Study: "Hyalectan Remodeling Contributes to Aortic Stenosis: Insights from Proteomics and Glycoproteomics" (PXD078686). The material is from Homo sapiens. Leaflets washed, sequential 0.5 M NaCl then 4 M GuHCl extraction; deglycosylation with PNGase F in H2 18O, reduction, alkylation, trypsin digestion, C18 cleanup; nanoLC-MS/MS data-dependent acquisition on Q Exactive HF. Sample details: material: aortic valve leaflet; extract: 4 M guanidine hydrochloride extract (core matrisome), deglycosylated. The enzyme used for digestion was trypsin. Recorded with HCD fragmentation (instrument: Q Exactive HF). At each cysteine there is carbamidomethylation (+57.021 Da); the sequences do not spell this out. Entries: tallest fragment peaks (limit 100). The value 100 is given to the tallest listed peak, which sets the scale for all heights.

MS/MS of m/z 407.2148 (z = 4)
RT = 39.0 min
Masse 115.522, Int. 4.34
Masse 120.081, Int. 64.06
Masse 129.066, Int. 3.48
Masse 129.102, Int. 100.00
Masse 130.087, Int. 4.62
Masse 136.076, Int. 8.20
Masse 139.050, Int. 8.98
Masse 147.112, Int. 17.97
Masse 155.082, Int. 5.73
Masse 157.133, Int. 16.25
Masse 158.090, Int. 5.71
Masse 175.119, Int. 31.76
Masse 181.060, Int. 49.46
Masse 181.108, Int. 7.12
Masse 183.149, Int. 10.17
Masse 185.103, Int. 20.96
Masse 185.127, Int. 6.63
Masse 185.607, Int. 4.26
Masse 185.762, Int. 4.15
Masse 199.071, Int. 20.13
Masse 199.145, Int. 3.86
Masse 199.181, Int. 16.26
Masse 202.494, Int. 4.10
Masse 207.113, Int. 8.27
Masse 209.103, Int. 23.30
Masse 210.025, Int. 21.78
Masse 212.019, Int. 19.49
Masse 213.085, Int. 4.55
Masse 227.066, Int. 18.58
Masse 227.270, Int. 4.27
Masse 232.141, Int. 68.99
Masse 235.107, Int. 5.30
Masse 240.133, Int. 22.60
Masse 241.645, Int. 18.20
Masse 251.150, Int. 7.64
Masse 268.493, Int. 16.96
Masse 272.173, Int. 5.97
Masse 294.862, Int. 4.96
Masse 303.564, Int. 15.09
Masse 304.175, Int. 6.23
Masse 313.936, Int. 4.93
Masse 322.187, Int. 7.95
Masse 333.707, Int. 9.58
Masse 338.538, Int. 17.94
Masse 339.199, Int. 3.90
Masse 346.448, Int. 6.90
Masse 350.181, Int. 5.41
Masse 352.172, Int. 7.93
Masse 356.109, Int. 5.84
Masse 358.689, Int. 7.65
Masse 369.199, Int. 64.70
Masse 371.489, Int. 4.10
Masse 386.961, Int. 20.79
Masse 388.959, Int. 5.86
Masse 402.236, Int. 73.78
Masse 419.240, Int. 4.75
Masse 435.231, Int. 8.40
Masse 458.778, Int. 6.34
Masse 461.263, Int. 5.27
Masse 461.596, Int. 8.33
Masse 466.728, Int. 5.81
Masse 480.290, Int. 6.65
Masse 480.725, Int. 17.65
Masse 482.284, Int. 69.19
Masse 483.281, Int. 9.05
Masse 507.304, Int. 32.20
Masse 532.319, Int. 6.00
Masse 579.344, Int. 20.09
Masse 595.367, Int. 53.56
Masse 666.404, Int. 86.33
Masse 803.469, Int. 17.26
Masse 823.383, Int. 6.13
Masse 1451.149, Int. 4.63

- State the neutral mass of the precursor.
  Neutral mass = 4 × (m/z − 1.00728) = 1624.830 Da.

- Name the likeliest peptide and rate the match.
    [Gln->pyro-Glu]-QDEEKPLHALLHGR - secure, 99%

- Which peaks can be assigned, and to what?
  666.404 -> y6; 402.236 -> y7++; 482.284 -> y4; 232.141 -> y2; 369.199 -> y3; 595.367 -> y5; 507.304 -> y9++; 175.119 -> y1; 209.103 -> HA internal; 185.103 -> y3++; 199.071 -> a2; 227.066 -> b2; 241.645 -> y4++; 338.538 -> y9+++; 480.725 -> b8++; 803.469 -> y7; 268.493 -> y7+++; 157.133 -> AL-CO internal; 333.707 -> y6++; 322.187 -> LHA internal; 352.172 -> y3-NH3; 251.150 -> LH internal; 181.108 -> HA-CO internal; 185.127 -> AL internal; 458.778 -> y8++; 823.383 -> b7; 356.109 -> b3; 158.090 -> y1-NH3; 419.240 -> PLHA internal; 185.607 -> y3++ isotope